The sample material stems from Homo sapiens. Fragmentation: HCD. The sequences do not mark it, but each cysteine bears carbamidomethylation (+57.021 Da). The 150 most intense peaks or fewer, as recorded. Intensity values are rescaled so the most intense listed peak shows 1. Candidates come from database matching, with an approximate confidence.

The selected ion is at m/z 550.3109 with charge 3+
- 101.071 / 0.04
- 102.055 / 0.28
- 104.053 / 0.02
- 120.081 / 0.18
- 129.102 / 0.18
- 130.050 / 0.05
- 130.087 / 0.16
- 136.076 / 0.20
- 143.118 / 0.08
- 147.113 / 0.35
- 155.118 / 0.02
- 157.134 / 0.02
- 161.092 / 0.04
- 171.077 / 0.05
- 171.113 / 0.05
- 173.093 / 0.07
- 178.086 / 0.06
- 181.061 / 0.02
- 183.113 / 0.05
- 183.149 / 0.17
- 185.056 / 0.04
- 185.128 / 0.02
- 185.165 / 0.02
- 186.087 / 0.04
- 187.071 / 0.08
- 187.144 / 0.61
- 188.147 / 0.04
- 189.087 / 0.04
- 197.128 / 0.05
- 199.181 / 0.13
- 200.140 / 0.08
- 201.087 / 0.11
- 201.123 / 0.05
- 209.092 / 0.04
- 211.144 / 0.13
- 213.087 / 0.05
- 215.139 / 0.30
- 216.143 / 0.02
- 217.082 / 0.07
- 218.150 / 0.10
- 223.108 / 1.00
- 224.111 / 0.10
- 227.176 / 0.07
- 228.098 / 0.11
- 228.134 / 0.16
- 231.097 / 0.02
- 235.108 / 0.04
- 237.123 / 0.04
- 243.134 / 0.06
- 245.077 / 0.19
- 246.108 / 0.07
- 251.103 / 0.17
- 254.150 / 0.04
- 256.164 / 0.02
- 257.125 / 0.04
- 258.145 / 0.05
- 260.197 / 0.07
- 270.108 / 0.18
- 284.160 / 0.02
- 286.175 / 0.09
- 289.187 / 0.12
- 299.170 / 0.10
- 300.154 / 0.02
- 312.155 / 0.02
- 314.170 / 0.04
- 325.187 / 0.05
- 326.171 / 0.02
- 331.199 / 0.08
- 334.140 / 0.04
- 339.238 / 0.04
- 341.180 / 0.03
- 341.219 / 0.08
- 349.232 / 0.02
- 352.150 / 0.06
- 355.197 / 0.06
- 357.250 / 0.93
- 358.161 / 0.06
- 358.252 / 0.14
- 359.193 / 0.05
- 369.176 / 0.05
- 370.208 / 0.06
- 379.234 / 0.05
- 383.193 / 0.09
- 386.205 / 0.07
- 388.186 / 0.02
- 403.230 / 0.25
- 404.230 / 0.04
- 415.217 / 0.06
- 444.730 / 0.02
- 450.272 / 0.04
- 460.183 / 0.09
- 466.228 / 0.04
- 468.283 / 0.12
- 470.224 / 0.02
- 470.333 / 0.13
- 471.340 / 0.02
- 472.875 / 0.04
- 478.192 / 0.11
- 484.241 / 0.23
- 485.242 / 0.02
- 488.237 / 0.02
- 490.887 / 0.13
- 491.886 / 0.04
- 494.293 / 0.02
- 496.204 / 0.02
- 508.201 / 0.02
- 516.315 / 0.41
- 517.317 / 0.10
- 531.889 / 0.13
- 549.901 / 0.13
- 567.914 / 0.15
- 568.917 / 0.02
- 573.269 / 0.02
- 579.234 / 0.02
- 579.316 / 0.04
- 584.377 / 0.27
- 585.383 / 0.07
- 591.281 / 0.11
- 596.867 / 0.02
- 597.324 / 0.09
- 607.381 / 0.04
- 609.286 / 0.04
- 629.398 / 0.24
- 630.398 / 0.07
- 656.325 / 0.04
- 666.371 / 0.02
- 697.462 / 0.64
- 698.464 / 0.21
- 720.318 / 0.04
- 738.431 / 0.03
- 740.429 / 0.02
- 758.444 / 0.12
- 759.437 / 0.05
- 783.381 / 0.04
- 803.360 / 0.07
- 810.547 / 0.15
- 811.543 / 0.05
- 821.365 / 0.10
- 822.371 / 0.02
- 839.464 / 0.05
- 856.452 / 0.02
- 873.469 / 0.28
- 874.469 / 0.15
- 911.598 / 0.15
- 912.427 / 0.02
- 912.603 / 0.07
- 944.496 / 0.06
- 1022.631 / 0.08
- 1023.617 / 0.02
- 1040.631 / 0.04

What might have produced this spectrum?
SYTSGLETLLNIPIK
Confidence in the match: very strong, 99%
Not ruled out: none close

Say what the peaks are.
102.055 (immonium E), 129.102 (y1-H2O), 130.087 (y1-NH3), 136.076 (immonium Y), 147.113 (y1), 223.108 (a2), 224.111 (a2 M+1), 228.098 (int(TSG-H2O)), 246.108 (int(TSG)), 251.103 (b2), 258.145 (int(SGL)), 260.197 (y2), 300.154 (int(GLE)), 325.187 (int(NIP)), 334.140 (b3-H2O), 339.238 (y3-H2O), 341.219 (int(LLN)), 349.232 (y6²⁺), 352.150 (b3), 357.250 (y3), 358.252 (y3 M+1), 359.193 (int(TSGL)), 470.333 (y4), 471.340 (y4 M+1), 478.192 (b5-H2O), 496.204 (b5), 584.377 (y5), 585.383 (y5 M+1), 591.281 (b6-H2O), 596.867 (y11-H2O²⁺), 609.286 (b6), 697.462 (y6), 698.464 (y6 M+1), 720.318 (b7-H2O), 810.547 (y7), 811.543 (y7 M+1), 821.365 (b8-H2O), 822.371 (b8-H2O M+1), 911.598 (y8), 912.603 (y8 M+1), 1022.631 (y9-H2O), 1023.617 (y9-NH3), 1040.631 (y9)

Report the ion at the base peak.
The peak at m/z 223.108 comes from a2, that is, the first 2 residues (SY), charge 1+, minus CO.

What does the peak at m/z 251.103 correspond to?
The ion b2 gives the peak at m/z 251.103; it corresponds to the first 2 residues (SY), charge 1+.

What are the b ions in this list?
b2, b3, b5 and b6.